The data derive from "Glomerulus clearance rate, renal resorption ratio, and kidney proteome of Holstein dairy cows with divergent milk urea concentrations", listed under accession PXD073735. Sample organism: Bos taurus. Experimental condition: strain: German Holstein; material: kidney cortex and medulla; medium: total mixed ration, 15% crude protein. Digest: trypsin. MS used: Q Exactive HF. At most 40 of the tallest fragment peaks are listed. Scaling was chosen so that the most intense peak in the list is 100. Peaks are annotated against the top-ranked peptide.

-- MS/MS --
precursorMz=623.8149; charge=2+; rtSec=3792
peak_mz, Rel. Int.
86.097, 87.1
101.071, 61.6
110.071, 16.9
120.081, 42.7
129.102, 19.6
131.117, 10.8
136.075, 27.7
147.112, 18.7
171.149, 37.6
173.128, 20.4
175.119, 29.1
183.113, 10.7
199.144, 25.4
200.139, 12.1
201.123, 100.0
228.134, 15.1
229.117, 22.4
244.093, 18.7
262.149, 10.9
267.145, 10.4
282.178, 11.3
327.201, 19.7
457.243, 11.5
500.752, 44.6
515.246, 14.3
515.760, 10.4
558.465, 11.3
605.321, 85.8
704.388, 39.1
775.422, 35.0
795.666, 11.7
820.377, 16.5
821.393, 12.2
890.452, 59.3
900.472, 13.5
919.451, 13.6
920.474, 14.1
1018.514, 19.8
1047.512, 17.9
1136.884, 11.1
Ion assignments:
ion	m/z
imm(L/I)	86.097
imm(Q)	101.071
y1	175.119
a2	201.123
b2	229.117
QD internal	244.093
y2	262.149
y9-H2O++	500.752
y5	605.321
y6	704.388
y7	775.422
y8	890.452
y9	1018.514
Match: DLQDAVTELSR
Match confidence: very high, 99%
Precursor error: -3.9 ppm
Explained intensity: 57%
Bonds covered: 7 of 10
From protein: FYVE and coiled-coil domain autophagy adaptor 1 (FYCO1, A0AAA9SH98)
Residues: 16-26
Taxon: Bos taurus
Stretches of unproven order: D1-L2, T7-L9
Probable co-eluting peptide: VVQVFSEYFK, 2+, precursor 623.33. Ions: y1 147.112, b2 199.144, b3 327.201, y3 457.243, y6 820.377, y7 919.451, y8 1047.512